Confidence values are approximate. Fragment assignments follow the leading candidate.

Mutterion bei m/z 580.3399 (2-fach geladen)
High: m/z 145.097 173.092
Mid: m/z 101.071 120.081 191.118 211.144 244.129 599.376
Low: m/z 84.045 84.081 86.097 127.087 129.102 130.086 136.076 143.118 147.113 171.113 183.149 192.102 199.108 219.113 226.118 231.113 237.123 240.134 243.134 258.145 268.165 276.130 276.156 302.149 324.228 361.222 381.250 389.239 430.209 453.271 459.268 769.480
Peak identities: y(1) +K (147.113) | y(2) +E (276.156) | y(3) +I (389.239) | y(5) +PL (599.376) | y(7) +GI (769.480) | b(2) +TA (173.092) | b(3) +A (244.129) | y(1)-H2O (129.102) | y(1)-NH3 (130.086) | y(2)-H2O (258.145) | b(3)-H2O (226.118) | b(5)-H2O (430.209) | a(2) (145.097) | internal GI-CO (143.118) | internal GI (171.113) | internal IP-CO (183.149) | internal AF-CO (191.118) | internal IP (211.144) | internal AF (219.113) | internal IE (243.134) | internal GIP (268.165) | internal IPL (324.228) | internal GIPL (381.250) | internal PLIE (453.271) | imm E-H2O (84.045) | imm K-NH3 (84.081) | imm L/I (86.097) | imm F (120.081)
Best match: TAAFGIPLIEK 0.99
PTMs: none
Formula: C55H90N12O15
Mass error: +0.3 ppm
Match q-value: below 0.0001
Source protein: DEAD-box ATP-dependent RNA helicase CshA (cshA, A0A0B6AW52)
Taxon: Priestia megaterium
Observed mass: 1158.665 Da
Order not fixed by the main ion series: T1-A2, G5-I6, P7-L8

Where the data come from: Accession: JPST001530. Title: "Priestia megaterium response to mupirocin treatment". Sample origin: Priestia megaterium NBRC 15308 = ATCC 14581. Sample details: strain: NBRC 15308 (ATCC 14581). Peptides were produced with trypsin as the protease. Instrument = Q Exactive.